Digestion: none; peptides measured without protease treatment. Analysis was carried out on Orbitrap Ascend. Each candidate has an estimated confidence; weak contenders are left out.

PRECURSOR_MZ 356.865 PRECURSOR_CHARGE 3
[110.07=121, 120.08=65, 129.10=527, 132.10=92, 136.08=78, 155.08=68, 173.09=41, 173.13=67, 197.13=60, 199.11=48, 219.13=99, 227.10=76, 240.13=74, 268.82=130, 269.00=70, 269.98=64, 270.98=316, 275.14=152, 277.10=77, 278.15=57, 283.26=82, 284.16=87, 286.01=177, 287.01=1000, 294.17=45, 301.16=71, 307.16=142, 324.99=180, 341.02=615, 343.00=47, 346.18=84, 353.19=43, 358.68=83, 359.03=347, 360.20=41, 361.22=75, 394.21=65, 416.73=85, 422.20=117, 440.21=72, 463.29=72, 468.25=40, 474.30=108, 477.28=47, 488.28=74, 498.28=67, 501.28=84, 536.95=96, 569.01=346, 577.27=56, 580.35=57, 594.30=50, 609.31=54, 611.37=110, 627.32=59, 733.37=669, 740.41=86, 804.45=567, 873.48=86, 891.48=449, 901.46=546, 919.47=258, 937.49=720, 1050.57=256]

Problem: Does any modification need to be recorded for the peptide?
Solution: Negative.

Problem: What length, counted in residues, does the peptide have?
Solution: It contains 9 residues.

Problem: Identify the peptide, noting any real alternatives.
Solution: EAKEHRVSL - 0.99

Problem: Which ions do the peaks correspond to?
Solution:
H immonium	110.07
y1	132.10
a2	173.09
y2	219.13
b7-H2O^2	416.73
b4-H2O	440.21
y4	474.30
b5-H2O	577.27
y5	611.37
b6-H2O	733.37
y6	740.41
b8-H2O	919.47
b8	937.49

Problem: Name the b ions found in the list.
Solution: b8.

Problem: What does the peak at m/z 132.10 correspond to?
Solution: It is y1 at m/z 132.10: the last residue (L), charge 1+.

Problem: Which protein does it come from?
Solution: Golgi apparatus protein 1 (GLG1, Q92896), residues 791 to 799.